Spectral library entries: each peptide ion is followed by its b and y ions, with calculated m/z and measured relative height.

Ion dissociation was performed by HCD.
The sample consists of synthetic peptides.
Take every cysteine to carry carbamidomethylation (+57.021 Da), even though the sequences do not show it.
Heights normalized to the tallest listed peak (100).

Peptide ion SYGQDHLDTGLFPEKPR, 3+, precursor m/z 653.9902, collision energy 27
175.119	1 y1
200.637	1 y3 2+
251.103	7 b2
272.172	4 y2
308.124	1 b3
313.685	57 y5 2+
387.219	23 y6 2+
400.267	7 y3
436.183	1 b4
443.761	1 y7 2+
472.272	2 y8 2+
509.217	1 b9 2+
522.795	6 y9 2+
529.309	8 y4
537.728	5 b10 2+
594.270	6 b11 2+
626.362	100 y5
636.851	3 y11 2+
667.804	3 b12 2+
688.269	1 b6
705.380	6 y12 2+
716.331	1 b13 2+
762.894	6 y13 2+
773.430	16 y6
801.353	2 b7
826.923	2 y14 2+
855.434	28 y15 2+
886.515	1 y7
916.380	4 b8
936.966	2 y16 2+
943.536	2 y8
1017.427	1 b9
1044.584	1 y9
1074.449	14 b10
1187.533	29 b11
1272.695	1 y11
1334.601	10 b12

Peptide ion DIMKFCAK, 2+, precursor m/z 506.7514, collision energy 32
147.113	12 y1
218.150	11 y2
229.118	42 b2
327.176	7 y5 2+
360.159	4 b3
378.181	25 y3
392.696	36 y6 2+
449.238	15 y7 2+
525.249	66 y4
635.322	7 b5
653.344	65 y5
784.384	100 y6
795.353	3 b6
866.390	1 b7

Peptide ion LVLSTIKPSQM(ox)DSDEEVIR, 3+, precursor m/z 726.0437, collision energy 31
175.119	11 y1
213.160	100 b2
288.203	10 y2
326.244	10 b3
387.271	15 y3
413.276	2 b4
516.314	7 y4
555.243	2 y9 2+
645.357	14 y5
711.314	28 y12 2+
760.384	9 y6
775.362	28 y13 2+
831.904	11 y14 2+
847.416	17 y7
882.428	13 y15 2+
925.944	40 y16 2+
962.443	11 y8
982.486	49 y17 2+
1032.020	3 y18 2+
1109.478	5 y9
1324.568	3 y11
1421.621	51 y12
1549.716	4 y13

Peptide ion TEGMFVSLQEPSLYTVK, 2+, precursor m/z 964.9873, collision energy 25
147.113	5 y1
231.098	4 b2
246.181	2 y2
288.119	15 b3
347.229	14 y3
419.159	12 b4
510.292	10 y4
566.228	18 b5
665.296	27 b6
752.328	7 b7
755.911	6 y13 2+
807.461	50 y7
821.431	2 y14 2+
849.942	5 y15 2+
865.412	8 b8
936.504	40 y8
993.471	8 b9
1064.562	49 y9
1122.514	17 b10
1177.646	26 y10
1264.678	100 y11
1363.747	25 y12
1510.815	11 y13

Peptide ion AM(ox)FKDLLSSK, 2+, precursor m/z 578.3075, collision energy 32
147.113	50 y1
219.080	52 b2
234.145	51 y2
321.177	56 y3
366.148	12 b3
395.737	6 y7 2+
434.261	20 y4
461.739	2 b8 2+
469.271	30 y8 2+
494.243	3 b4
542.789	38 y9 2+
547.345	29 y5
609.270	14 b5
662.372	62 y6
722.354	17 b6
790.467	48 y7
835.438	12 b7
922.470	6 b8
937.535	100 y8
1009.502	3 b9

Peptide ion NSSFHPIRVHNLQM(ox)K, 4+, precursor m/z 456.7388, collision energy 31
147.113	17 y1
202.082	7 b2
294.148	13 y2
325.171	2 y5 2+
417.905	38 y10 3+
422.207	9 y3
443.234	2 y7 2+
463.591	28 y11 3+
512.614	5 y12 3+
521.285	6 y8 2+
535.291	14 y4
541.624	12 y13 3+
570.635	13 y14 3+
577.827	6 y9 2+
626.353	100 y10 2+
649.334	7 y5
694.883	12 y11 2+

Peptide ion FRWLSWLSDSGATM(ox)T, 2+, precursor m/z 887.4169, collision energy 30
120.066	4 y1
267.101	100 y2
304.177	16 b2
368.149	74 y3
439.186	9 y4
490.256	8 b3
495.271	6 b7 2+
496.207	9 y5
583.239	9 y6
603.340	50 b4
690.372	44 b5
698.266	6 y7
785.298	6 y8
876.452	50 b6
898.382	8 y9
989.536	89 b7
1076.568	22 b8
1191.595	58 b9
1278.627	18 b10
1335.648	22 b11
1406.685	55 b12
1507.733	32 b13

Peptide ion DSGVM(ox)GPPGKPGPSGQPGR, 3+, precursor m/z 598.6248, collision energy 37
175.119	13 y1
203.066	5 b2
260.088	13 b3
329.193	9 y3
349.683	4 y7 2+
359.156	11 b4
426.720	15 y9 2+
514.273	7 y5
567.804	21 y12 2+
616.331	48 y13 2+
644.841	17 y14 2+
698.358	11 y7
718.359	15 y15 2+
755.379	12 y8
767.893	5 y16 2+
852.432	100 y9
1037.549	7 y11
1134.601	18 y12

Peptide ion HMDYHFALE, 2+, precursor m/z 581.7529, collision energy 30
148.060	8 y1
261.145	15 y2
269.107	7 b2
342.632	58 b5 2+
384.134	6 b3
416.166	73 b6 2+
451.684	100 b7 2+
479.250	2 y4
508.226	12 b8 2+
547.197	12 b4
616.309	2 y5
684.256	32 b5
779.372	2 y6
831.324	7 b6
894.399	3 y7
902.361	10 b7
1015.445	1 b8
1025.440	5 y8

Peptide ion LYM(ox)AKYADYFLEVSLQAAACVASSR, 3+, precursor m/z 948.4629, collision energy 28
175.119	8 y1
262.151	14 y2
349.183	42 y3
420.220	34 y4
519.289	11 y5
623.322	6 b5
641.794	21 b10 2+
679.319	44 y6
698.336	24 b11 2+
750.356	70 y7
762.858	42 b12 2+
812.392	13 b13 2+
821.393	100 y8
855.908	11 b14 2+
857.423	7 b7
892.431	82 y9
972.450	10 b8
1011.998	19 b17 2+
1020.489	73 y10
1133.573	22 y11
1135.513	19 b9
1220.605	32 y12
1282.581	21 b10
1319.674	8 y13
1395.665	12 b11
1524.708	9 b12